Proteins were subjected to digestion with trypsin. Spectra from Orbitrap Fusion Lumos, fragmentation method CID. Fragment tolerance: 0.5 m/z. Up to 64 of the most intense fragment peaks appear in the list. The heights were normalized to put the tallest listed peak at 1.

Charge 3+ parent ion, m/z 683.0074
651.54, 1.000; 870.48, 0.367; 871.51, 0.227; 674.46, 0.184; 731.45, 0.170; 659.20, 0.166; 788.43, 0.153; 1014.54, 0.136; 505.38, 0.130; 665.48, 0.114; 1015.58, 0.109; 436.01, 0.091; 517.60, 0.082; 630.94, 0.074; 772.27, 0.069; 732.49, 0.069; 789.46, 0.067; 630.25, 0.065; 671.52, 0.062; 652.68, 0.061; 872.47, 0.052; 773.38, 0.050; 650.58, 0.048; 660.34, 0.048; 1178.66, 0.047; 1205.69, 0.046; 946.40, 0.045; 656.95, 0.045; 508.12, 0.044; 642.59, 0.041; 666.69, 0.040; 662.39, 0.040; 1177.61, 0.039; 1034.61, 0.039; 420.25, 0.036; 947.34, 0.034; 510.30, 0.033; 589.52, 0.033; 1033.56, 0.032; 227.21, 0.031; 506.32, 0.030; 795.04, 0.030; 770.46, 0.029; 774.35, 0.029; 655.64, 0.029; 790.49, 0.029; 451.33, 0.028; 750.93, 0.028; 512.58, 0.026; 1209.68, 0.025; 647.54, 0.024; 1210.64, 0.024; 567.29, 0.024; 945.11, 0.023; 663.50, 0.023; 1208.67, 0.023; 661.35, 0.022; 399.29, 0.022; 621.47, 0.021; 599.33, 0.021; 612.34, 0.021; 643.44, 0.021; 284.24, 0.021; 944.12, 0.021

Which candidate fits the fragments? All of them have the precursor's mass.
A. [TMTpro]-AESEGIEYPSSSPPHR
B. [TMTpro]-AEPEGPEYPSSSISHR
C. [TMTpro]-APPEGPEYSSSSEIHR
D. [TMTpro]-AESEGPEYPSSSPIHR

B
How many b and y ions match? 4 for A, 16 for B, 2 for C and 3 for D.

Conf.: 0.99
Fragment annotation:
* 870.48 = y_8
* 871.51 = y_8 isotope
* 731.45 = b_4
* 659.20 = y_12(2+)
* 788.43 = b_5
* 1014.54 = b_7
* 505.38 = b_2
* 1015.58 = b_7 isotope
* 436.01 = y_8(2+)
* 517.60 = y_9(2+)
* 732.49 = b_4 isotope
* 789.46 = b_5 isotope
* 630.25 = y_11(2+)
* 1177.61 = b_8
* 1033.56 = y_9
* 506.32 = b_2 isotope
* 770.46 = b_5-H2O
* 399.29 = y_3
* 599.33 = y_5